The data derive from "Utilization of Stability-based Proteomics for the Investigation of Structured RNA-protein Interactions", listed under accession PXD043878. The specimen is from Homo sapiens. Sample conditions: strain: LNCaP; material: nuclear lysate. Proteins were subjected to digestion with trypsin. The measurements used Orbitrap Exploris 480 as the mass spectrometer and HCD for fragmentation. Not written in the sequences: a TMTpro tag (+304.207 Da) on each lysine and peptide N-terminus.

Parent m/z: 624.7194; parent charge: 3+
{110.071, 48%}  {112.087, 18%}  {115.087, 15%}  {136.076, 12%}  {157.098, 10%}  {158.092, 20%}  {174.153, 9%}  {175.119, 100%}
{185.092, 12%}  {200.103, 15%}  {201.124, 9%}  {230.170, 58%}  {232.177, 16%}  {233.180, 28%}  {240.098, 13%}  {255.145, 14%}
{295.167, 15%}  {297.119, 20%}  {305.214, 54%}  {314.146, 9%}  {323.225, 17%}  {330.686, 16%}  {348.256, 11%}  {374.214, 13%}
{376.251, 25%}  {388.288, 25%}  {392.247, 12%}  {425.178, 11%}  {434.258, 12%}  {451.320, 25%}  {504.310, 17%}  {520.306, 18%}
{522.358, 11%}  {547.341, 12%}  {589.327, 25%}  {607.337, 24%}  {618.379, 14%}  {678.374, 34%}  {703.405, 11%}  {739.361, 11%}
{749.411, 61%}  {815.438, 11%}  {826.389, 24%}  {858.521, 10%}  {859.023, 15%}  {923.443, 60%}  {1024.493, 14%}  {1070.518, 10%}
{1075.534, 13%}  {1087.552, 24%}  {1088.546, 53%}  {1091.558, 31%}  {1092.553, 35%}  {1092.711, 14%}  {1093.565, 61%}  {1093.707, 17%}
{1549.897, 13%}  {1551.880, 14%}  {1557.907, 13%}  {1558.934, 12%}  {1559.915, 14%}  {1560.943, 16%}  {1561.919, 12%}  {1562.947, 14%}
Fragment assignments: 451.320 = y1; 522.358 = y2; 376.251 = b1; 504.310 = b2; 703.405 = b4; 348.256 = a1; 305.214 = tag ion
ID: AQAQSQKAK, 0.90
Mods: only the fixed ones | Calculated mass: 1871.1410 Da | Error: -2.5 ppm | From protein: Large ribosomal subunit protein eL34 (RPL34, P49207) | Residues: 109-117 | Observed mass: 1871.136 Da